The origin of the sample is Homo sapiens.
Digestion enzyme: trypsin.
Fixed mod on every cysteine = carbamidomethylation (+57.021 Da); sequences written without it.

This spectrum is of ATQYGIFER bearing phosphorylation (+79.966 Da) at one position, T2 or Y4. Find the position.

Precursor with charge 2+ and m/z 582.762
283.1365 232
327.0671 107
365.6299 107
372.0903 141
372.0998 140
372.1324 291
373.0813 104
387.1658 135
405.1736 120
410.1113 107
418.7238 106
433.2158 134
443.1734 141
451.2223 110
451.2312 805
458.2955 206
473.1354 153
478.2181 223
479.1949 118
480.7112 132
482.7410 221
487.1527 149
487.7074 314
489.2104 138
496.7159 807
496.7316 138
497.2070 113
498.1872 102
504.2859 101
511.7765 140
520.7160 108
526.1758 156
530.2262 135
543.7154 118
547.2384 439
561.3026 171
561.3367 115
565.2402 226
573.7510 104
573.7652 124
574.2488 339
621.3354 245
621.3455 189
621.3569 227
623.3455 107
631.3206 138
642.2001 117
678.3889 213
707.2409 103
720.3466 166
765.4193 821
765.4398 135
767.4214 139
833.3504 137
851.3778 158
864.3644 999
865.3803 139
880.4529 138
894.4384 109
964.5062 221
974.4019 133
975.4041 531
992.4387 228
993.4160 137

Compatible with y7++ at 496.7159 and y6 at 864.3644: Y4. Not compatible: T2. The peptide is ATQY(+79.97)GIFER; the site is Y4.

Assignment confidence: near certain, 99%
Ions assigned: 283.14 -> b3-H2O, 433.22 -> y3-H2O, 451.23 -> y3, 487.71 -> y7-H2O++, 496.72 -> y7++, 526.18 -> b4-H2O, 547.24 -> y8++, 573.75 -> precursor-H2O++, 574.25 -> precursor-NH3++, 621.34 -> y5, 864.36 -> y6, 975.40 -> y7-NH3